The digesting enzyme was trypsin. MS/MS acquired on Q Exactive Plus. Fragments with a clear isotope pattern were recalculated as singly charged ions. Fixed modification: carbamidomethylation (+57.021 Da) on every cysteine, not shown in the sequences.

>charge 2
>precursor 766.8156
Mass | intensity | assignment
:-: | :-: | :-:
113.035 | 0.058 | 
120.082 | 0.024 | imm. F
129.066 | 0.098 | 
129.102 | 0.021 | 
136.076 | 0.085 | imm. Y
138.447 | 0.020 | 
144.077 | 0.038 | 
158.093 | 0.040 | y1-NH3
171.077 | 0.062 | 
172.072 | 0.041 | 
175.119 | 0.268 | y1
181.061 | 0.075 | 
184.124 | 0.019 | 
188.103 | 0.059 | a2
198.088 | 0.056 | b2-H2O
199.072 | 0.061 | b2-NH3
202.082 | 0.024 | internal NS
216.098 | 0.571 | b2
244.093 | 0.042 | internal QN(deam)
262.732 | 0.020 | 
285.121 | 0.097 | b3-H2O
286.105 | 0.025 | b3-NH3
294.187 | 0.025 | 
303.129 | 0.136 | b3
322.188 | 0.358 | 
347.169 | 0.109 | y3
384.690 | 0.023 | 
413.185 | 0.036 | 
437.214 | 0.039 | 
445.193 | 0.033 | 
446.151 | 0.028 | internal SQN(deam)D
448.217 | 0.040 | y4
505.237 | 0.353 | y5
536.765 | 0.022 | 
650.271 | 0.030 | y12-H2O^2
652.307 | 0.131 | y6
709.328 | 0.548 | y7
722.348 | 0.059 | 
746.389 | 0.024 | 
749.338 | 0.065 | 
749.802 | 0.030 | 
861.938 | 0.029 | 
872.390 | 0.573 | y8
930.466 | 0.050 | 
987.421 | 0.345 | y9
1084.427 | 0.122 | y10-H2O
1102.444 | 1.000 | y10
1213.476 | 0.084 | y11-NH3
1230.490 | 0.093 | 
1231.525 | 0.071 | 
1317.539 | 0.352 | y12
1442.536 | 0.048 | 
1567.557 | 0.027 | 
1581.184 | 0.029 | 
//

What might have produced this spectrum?
TNSQN(deam)DYGFGTGDR
ID confidence: secure, 99%
Other candidates: -

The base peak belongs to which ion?
m/z 1102.444 corresponds to y10, i.e. the last 10 residues (NDYGFGTGDR), charge 1+.

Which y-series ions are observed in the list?
y1, y3, y4, y5, y6, y7, y8, y9, y10 and y12.